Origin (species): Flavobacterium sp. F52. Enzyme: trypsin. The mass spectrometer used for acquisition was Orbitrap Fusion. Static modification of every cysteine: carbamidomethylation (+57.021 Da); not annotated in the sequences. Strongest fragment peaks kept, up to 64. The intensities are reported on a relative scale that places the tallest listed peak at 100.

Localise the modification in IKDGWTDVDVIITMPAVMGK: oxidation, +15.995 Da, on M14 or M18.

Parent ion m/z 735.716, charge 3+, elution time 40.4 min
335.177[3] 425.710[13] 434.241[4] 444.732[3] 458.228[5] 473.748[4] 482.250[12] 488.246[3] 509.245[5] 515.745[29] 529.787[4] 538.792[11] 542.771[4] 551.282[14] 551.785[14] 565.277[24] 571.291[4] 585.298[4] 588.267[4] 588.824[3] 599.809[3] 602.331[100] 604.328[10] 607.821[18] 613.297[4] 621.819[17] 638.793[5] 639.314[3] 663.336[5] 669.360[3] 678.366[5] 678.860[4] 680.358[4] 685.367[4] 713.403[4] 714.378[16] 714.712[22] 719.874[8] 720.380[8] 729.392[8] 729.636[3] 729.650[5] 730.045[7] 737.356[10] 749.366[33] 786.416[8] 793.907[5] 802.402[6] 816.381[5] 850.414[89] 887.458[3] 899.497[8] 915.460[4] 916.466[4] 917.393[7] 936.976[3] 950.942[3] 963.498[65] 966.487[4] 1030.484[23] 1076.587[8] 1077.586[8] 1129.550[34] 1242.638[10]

The signal assigned to y(4) at 434.241, y(6) at 602.331 and b(14) 2+ at 802.402 is compatible with M14 and not with M18. The modification sits at M14, so the peptide is IKDGWTDVDVIITM(ox)PAVMGK.

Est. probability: 0.99
Labelled peaks:
335.177: y(3)
434.241: y(4)
602.331: y(6)
749.366: y(7)
850.414: y(8)
425.710: y(8) 2+
963.498: y(9)
482.250: y(9) 2+
1076.587: y(10)
538.792: y(10) 2+
816.381: b(7)
915.460: b(8)
458.228: b(8) 2+
1030.484: b(9)
515.745: b(9) 2+
1129.550: b(10)
565.277: b(10) 2+
1242.638: b(11)
621.819: b(11) 2+
678.366: b(12) 2+
802.402: b(14) 2+
488.246: y(5)-NH3
585.298: y(6)-NH3
685.367: y(7)-CH4SO
786.416: y(8)-CH4SO
899.497: y(9)-CH4SO
529.787: y(10)-H2O 2+
887.458: y(16)-H2O 2+
613.297: b(11)-NH3 2+
669.360: b(12)-H2O 2+
719.874: b(13)-H2O 2+
720.380: b(13)-NH3 2+
714.378: p-CH4SO 3+
730.045: p-NH3 3+
714.712: p-CH4SO 3+ 13C
916.466: b(8) 13C
1077.586: y(10) 13C